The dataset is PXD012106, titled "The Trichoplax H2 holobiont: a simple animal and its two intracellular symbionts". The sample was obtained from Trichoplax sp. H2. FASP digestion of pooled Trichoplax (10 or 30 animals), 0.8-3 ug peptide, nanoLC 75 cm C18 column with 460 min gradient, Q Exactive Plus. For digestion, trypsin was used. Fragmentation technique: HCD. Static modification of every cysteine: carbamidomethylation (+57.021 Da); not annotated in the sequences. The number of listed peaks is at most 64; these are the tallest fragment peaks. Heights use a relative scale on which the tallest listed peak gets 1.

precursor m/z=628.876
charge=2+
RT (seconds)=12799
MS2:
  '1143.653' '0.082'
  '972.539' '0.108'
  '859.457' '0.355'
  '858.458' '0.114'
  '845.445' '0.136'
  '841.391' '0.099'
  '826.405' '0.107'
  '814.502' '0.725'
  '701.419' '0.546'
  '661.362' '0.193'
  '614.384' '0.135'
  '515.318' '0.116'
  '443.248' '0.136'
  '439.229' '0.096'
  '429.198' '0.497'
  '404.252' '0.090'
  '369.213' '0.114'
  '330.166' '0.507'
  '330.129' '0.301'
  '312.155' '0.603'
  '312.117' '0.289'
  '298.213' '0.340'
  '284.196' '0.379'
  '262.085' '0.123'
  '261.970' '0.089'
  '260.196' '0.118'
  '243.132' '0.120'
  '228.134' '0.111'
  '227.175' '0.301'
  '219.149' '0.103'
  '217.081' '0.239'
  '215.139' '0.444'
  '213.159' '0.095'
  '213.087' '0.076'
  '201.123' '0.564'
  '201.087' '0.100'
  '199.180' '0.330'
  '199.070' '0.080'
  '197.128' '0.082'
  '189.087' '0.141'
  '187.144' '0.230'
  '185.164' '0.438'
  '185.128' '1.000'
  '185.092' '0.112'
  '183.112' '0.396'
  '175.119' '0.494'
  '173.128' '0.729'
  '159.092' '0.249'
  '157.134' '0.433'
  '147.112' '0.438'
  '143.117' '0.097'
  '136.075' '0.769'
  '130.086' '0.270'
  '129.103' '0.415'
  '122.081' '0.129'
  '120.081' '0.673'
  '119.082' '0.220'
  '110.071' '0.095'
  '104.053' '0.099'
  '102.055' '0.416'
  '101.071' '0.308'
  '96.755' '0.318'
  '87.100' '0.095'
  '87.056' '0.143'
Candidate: LSEILSPIASVK
Match probability: 99%
PTMs: none; Elemental formula: C57H101N13O18; Monoisotopic mass: 1255.7388 Da; Matched intensity: 35%; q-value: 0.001; Protein: thiopurine S-methyltransferase (TRIADDRAFT_58744, B3S3J3); Neutral mass: 1255.737 Da
Marked peaks: 102.055 -> immonium E, 129.103 -> y1-H2O, 130.086 -> y1-NH3, 147.112 -> y1, 173.128 -> a2, 183.112 -> b2-H2O, 201.123 -> b2, 312.155 -> b3-H2O, 330.166 -> b3, 369.213 -> int(SPIA), 404.252 -> y4, 443.248 -> b4, 614.384 -> y6, 701.419 -> y7, 814.502 -> y8, 1143.653 -> y11